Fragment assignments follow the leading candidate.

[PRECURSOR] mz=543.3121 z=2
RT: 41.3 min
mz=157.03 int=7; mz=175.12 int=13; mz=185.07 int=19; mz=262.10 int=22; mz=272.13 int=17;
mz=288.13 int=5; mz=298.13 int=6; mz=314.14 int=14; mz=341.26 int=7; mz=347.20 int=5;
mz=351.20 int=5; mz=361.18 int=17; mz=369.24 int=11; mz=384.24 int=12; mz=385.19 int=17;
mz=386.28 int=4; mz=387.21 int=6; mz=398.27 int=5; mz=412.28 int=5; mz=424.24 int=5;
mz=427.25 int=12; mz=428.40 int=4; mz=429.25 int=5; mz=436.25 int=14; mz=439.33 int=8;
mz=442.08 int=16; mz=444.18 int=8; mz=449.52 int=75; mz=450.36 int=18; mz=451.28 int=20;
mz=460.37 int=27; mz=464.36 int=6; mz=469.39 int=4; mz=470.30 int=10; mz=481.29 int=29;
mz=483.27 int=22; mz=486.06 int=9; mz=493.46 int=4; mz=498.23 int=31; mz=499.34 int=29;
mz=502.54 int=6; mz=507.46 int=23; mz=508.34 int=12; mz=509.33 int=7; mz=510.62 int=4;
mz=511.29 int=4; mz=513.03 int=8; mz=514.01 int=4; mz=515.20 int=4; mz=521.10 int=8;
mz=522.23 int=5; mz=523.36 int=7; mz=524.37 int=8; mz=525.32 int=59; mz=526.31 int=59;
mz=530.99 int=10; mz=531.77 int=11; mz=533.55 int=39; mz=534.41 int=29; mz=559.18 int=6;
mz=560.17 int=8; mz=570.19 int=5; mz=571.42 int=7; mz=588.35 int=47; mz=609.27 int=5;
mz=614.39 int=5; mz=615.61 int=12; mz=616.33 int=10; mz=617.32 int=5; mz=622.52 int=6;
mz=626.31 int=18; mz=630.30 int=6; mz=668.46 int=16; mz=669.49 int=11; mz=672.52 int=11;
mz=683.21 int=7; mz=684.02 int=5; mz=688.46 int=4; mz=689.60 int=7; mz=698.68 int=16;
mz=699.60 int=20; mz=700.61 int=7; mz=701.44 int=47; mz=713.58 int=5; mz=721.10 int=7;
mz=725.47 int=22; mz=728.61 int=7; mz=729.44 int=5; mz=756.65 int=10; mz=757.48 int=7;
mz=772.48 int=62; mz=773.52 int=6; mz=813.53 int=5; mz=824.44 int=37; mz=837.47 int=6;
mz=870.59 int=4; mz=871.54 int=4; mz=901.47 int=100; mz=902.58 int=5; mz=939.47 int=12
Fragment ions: 262.10 [y2], 361.18 [y3], 460.37 [y4], 588.35 [y5], 701.44 [y6], 772.48 [y7], 901.47 [y8], 451.28 [y8²⁺], 185.07 [b2], 314.14 [b3], 385.19 [b4], 498.23 [b5], 626.31 [b6], 725.47 [b7], 824.44 [b8], 939.47 [b9], 609.27 [b6-NH3], 157.03 [a2], 470.30 [a5], 386.28 [b4 M+1], 773.52 [y7 M+1], 902.58 [y8 M+1]
Sequence: ALEALQVVDK
P(correct): 0.99
Mods: none; Calculated mass: 1084.6128 Da; Mass error: -2.9 ppm; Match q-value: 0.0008; Precursor neutral mass: 1084.610 Da

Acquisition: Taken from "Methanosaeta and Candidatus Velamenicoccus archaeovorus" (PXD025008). Recorded for this sample: run type: fraction series; organism: Methanosaeta and Candidatus Velamenicoccus archaeovorus (enrichment culture); material: cells; medium: methanogenic medium with limonene as carbon source; fraction: gel slice 10. Protease used: trypsin. Acquisition: CID on LTQ Orbitrap Velos. Fragment tolerance: 0.5 m/z.